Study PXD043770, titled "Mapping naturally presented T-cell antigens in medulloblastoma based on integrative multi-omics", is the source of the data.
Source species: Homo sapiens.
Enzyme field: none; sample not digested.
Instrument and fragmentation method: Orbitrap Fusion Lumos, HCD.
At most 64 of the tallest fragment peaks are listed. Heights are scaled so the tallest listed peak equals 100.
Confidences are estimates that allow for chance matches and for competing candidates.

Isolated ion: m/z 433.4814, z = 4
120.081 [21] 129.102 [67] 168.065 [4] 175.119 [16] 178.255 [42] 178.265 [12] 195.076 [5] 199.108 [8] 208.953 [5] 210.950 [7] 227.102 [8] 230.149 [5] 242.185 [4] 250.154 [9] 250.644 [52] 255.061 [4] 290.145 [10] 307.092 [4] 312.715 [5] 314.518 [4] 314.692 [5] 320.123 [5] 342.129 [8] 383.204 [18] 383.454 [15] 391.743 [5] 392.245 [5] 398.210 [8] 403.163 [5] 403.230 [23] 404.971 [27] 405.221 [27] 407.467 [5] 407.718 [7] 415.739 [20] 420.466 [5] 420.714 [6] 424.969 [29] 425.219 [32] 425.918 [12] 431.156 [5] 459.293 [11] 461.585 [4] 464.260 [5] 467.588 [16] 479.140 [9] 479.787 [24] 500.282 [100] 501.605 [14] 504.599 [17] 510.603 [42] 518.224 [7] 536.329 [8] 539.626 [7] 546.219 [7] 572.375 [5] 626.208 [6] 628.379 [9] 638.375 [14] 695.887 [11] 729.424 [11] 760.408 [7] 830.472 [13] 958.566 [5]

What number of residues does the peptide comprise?
Residue count: 15.

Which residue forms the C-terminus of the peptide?
Arginine, i.e. R.

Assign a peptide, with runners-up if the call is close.
NPEDGFIKTTKPLDR
Confidence: high

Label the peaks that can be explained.
120.08 immonium F; 175.12 y1; 195.08 b2-NH3; 199.11 internal PE-CO; 227.10 internal PE; 230.15 internal KT; 242.19 internal IK; 250.64 y4^2+; 290.15 y2; 314.69 y5^2+; 320.12 internal DGF; 342.13 internal PED; 403.23 y3; 404.97 y14^4+; 405.22 y14^4+ isotope; 415.74 y7^2+; 425.92 y11^3+; 459.29 internal KTTK; 464.26 y12^3+; 479.79 y8^2+; 500.28 y4; 536.33 y9^2+; 539.63 y14^3+; 546.22 internal PEDGF; 628.38 y5; 638.38 y11^2+; 695.89 y12^2+; 729.42 y6; 760.41 y13^2+; 830.47 y7; 958.57 y8